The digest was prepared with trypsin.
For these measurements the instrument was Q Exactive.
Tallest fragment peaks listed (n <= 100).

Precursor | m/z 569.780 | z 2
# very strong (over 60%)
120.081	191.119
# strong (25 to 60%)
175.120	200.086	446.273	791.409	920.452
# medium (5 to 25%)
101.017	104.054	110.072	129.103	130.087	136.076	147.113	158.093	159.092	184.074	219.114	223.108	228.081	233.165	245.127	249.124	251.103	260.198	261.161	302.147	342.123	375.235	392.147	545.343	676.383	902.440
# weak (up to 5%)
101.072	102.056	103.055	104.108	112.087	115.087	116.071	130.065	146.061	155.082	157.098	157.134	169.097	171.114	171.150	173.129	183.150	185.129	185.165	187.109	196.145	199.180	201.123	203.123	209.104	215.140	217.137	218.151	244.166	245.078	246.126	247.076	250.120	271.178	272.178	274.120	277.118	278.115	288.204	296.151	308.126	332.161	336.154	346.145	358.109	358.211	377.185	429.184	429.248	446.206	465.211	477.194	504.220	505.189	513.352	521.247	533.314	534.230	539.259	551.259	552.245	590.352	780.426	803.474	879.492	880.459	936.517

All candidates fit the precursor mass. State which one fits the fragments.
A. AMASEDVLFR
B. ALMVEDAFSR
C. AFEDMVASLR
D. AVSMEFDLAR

C (AFEDMVASLR). b and y ions matched to peaks: 2 for A, 2 for B, 9 for C and 2 for D.

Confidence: almost certain
Peak identities: [(102.056, "imm. E"), (104.054, "imm. M"), (112.087, "imm. R-17"), (120.081, "imm. F"), (158.093, "y1-17"), (171.114, "internal VA"), (173.129, "internal SL-28"), (175.120, "y1"), (191.119, "a2"), (201.123, "internal SL"), (219.114, "b2"), (245.078, "internal ED"), (247.076, "internal DM"), (249.124, "internal FE-28"), (271.178, "y2-17"), (277.118, "internal FE"), (288.204, "y2"), (346.145, "internal DMV"), (358.211, "y3-17"), (375.235, "y3"), (392.147, "internal FED"), (429.248, "y4-17"), (446.273, "y4"), (545.343, "y5"), (676.383, "y6"), (791.409, "y7"), (902.440, "y8-18"), (920.452, "y8")]